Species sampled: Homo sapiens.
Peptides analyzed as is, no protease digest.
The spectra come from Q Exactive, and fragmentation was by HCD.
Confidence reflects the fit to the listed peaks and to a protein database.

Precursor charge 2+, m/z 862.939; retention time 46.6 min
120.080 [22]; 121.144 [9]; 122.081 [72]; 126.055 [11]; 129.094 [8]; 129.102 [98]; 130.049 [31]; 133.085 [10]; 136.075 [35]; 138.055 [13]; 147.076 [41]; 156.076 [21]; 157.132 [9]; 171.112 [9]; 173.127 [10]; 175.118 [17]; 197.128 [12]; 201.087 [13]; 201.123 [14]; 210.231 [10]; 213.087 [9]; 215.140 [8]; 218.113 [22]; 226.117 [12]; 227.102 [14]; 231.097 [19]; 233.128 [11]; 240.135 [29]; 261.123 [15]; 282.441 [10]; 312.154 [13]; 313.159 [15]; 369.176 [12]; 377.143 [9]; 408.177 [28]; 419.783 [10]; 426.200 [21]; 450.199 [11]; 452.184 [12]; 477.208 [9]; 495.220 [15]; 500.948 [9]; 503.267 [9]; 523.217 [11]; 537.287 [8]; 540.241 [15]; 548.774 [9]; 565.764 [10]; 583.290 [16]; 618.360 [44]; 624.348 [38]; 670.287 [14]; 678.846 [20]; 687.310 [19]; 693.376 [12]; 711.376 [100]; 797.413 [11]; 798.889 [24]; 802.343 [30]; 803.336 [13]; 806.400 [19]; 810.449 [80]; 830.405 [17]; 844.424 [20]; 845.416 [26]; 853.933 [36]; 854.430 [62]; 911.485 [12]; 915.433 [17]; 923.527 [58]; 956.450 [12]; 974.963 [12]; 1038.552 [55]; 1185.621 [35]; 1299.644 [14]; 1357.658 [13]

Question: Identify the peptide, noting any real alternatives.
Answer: (pyro)-QKEGNFDIVSGTRYK
Probability: 90%

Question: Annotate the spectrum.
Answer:
| m/z | ion |
|---|---|
| 120.080 | Imm-F |
| 129.102 | y1-H2O+ |
| 136.075 | Imm-Y |
| 240.135 | b2+ |
| 369.176 | b3+ |
| 377.143 | internal NFD |
| 426.200 | b4+ |
| 523.217 | b5-NH3+ |
| 540.241 | b5+ |
| 624.348 | y5+ |
| 670.287 | b6-NH3+ |
| 678.846 | y12++ |
| 687.310 | b6+ |
| 693.376 | y6-H2O+ |
| 711.376 | y6+ |
| 798.889 | y14-NH3++ |
| 802.343 | b7+ |
| 810.449 | y7+ |
| 853.933 | precursor-H2O++ |
| 854.430 | precursor-NH3++ |
| 915.433 | b8+ |
| 923.527 | y8+ |
| 1038.552 | y9+ |
| 1185.621 | y10+ |
| 1299.644 | y11+ |